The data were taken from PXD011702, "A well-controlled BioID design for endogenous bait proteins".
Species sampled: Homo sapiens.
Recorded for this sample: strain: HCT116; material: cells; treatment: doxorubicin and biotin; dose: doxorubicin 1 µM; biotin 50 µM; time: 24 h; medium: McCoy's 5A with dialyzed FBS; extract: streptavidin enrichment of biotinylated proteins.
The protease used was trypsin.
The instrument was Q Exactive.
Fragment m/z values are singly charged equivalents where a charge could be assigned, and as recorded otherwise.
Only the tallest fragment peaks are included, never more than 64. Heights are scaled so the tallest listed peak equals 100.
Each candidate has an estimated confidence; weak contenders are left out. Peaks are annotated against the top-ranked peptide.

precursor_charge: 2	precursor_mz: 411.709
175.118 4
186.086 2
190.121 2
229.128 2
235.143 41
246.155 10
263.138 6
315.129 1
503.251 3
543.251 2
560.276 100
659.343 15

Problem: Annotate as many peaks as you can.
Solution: 175.118 y_1 | 186.086 internal GGA | 229.128 y_2-NH3 | 235.143 a_2 | 246.155 y_2 | 263.138 b_2 | 315.129 internal GGAE | 503.251 y_5 | 543.251 y_6-NH3 | 560.276 y_6 | 659.343 y_7

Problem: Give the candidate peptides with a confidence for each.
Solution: YVGGAEAR
Confidence in the match: 99%
Runners-up: nothing close

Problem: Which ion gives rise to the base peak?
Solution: Identity of m/z 560.276: y_6 - the last 6 residues (GGAEAR), charge 1+.

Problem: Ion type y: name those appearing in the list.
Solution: y1, y2, y5, y6 and y7.

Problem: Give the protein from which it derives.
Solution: Streptavidin (P22629, Streptomyces avidinii), residues 120 to 127.